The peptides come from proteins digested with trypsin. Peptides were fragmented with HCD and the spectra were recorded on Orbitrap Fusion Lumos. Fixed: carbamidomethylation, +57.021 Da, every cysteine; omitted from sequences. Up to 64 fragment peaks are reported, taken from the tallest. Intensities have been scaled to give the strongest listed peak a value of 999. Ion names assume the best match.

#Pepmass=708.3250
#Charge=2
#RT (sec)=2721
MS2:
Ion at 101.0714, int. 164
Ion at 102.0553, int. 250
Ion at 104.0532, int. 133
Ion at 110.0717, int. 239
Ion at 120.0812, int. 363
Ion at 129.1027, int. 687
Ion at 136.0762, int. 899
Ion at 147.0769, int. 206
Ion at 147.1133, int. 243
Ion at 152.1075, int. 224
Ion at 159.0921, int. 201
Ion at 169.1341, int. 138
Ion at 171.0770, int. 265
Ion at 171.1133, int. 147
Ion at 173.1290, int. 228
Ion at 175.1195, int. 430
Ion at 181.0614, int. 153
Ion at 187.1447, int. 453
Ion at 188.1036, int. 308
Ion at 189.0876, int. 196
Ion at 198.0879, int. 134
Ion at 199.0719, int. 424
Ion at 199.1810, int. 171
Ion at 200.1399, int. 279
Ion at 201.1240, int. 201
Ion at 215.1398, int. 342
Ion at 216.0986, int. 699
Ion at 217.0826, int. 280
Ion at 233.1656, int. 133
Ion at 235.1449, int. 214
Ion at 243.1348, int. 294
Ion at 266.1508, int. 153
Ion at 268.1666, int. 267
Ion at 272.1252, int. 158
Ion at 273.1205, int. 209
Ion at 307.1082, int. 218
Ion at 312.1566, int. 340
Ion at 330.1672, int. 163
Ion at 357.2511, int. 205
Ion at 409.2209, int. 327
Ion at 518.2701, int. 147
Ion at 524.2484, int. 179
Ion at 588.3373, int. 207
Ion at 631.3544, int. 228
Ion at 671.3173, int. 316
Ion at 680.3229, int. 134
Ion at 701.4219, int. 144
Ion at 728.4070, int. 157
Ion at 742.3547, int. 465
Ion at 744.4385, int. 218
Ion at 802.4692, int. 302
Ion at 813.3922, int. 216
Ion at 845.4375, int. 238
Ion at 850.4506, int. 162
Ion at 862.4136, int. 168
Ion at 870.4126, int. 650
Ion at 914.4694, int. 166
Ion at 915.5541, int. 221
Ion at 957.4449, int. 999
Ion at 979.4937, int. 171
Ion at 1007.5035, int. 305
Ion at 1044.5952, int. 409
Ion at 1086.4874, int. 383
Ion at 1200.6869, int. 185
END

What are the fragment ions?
{"175.12": "y1 +R", "409.22": "y3 +SF", "524.25": "y4 +D", "671.32": "y5 +F", "742.35": "y6 +A", "813.39": "y7 +A", "870.41": "y8 +G", "957.44": "y9 +S", "1086.49": "y10 +E", "217.08": "b2 +ES", "330.17": "b3 +L", "199.07": "b2-H2O", "312.16": "b3-H2O", "102.06": "a1", "189.09": "a2", "120.08": "imm. F"}

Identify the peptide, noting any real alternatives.
1. ESLESGAAFDSFR: very strong, 99%
Apparently also in the isolation window: NTGVELTLSGSPIK (2+), giving y1 147.11, b2 216.10, b3 273.12, y3 357.25, y6 588.34, y7 701.42, y8 802.47, y9 915.55, y10 1044.60, y12 1200.69